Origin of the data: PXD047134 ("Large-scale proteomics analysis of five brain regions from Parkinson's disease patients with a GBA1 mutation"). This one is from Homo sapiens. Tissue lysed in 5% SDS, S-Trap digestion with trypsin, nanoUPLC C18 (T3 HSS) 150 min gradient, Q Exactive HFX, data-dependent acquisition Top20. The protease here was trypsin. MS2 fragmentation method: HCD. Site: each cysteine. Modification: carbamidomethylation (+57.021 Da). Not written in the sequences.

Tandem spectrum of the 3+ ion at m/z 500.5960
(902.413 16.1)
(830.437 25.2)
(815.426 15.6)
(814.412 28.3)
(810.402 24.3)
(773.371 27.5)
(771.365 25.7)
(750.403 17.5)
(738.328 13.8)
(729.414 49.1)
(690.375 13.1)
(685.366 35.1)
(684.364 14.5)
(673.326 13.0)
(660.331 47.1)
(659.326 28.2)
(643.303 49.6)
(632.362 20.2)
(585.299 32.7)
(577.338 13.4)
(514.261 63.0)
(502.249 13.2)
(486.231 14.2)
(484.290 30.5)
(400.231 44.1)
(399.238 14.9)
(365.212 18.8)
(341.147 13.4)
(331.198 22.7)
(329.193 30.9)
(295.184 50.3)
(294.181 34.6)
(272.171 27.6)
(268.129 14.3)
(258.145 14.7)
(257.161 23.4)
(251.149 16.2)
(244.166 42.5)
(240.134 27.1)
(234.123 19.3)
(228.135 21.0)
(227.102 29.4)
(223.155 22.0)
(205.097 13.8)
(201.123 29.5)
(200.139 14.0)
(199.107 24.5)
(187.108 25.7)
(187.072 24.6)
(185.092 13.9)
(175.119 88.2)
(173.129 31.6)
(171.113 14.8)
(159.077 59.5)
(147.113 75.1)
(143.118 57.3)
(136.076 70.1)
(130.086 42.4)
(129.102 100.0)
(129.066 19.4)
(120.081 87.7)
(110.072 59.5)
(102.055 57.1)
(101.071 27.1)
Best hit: RLEDEQPSTLSPK (99%)
Mods: none
Molecular formula: C63H106N18O24
Intensity explained: 31%
Source protein: Isoform 2 of Calcium-activated potassium channel subunit alpha-1 (KCNMA1, Q12791-2)
Order taken from the database: R1-E3, S8-L10
Peak annotations: 101.071 (immonium Q) | 102.055 (immonium E) | 129.102 (y1-H2O) | 130.086 (y1-NH3) | 147.113 (y1) | 244.166 (y2) | 331.198 (y3) | 365.212 (y7²⁺) | 399.238 (b3) | 514.261 (b4) | 585.299 (b10²⁺) | 632.362 (y6) | 643.303 (b5) | 729.414 (y7) | 771.365 (b6)